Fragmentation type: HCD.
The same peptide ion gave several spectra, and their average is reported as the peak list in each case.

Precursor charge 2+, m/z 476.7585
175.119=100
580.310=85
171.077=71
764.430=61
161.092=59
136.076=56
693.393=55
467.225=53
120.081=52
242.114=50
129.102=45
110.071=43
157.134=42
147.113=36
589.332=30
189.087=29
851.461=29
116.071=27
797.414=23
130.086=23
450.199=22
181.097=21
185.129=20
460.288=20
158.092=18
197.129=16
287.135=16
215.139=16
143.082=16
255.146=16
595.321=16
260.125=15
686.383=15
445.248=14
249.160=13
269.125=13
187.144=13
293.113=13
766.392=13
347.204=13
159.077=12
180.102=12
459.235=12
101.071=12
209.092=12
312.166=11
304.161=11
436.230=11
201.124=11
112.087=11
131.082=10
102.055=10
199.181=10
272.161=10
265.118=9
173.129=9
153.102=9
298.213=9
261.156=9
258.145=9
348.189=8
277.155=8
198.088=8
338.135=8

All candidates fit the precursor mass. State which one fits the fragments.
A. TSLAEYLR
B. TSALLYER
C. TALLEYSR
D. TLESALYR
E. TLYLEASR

B fits best. A count of matched b and y ions gives 5 for A, 10 for B, 2 for C, 3 for D and 3 for E.

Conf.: 0.99
Explained peaks:
  102.055 imm. E
  112.087 imm. R-NH3
  131.082 int SA-CO
  136.076 imm. Y
  157.134 int AL-CO
  158.092 y1-NH3+
  159.077 int SA
  161.092 a2+
  171.077 b2-H2O+
  175.119 y1+
  185.129 int AL
  189.087 b2+
  242.114 b3-H2O+
  249.160 int LY-CO
  260.125 b3+
  265.118 int YE-CO
  272.161 int SAL
  277.155 int LY
  287.135 y2-NH3+
  293.113 int YE
  298.213 int ALL
  304.161 y2+
  347.204 y5++
  450.199 y3-NH3+
  467.225 y3+
  580.310 y4+
  693.393 y5+
  764.430 y6+
  851.461 y7+